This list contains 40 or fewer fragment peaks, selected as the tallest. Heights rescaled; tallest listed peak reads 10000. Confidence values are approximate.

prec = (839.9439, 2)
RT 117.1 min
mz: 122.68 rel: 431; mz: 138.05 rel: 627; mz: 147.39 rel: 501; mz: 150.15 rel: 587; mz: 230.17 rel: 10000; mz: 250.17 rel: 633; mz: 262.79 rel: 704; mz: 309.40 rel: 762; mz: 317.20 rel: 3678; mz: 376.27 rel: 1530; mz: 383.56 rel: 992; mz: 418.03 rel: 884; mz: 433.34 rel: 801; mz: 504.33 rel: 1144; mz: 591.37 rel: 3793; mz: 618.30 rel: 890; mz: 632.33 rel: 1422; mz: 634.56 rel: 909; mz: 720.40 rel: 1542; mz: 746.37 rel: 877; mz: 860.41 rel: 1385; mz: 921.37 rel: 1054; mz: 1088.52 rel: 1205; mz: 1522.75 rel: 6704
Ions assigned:
376.27	y1
504.33	y2
591.37	y3
720.40	y4
317.20	b1
632.33	b3
746.37	b4
860.41	b5
1088.52	b7
230.17	cleaved tag
Hits:
#1 (+229.16)-SWENNVESQK(+229.16): 0.99
Elemental formula: C67[13C]8H117N17[15N]2O24 | Theoretical neutral mass: 1677.8728 Da | Precursor error: +0.3 ppm | Explained intensity: 62% | Bond coverage: 8 of 9 | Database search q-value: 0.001 | Taxon: Homo sapiens | Precursor neutral mass: 1677.873 Da

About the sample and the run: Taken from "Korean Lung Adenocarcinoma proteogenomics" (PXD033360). The sample was taken from Homo sapiens. Conditions of this sample: material: lung tissue; clinical group: never-smoker lung adenocarcinoma without EGFR or ALK alteration; extract: tryptic peptides, high-pH reversed-phase fraction, global proteome; fraction: 9. Proteins were proteolysed with trypsin. The mass spectrometer used was Q Exactive, with HCD as the fragmentation method.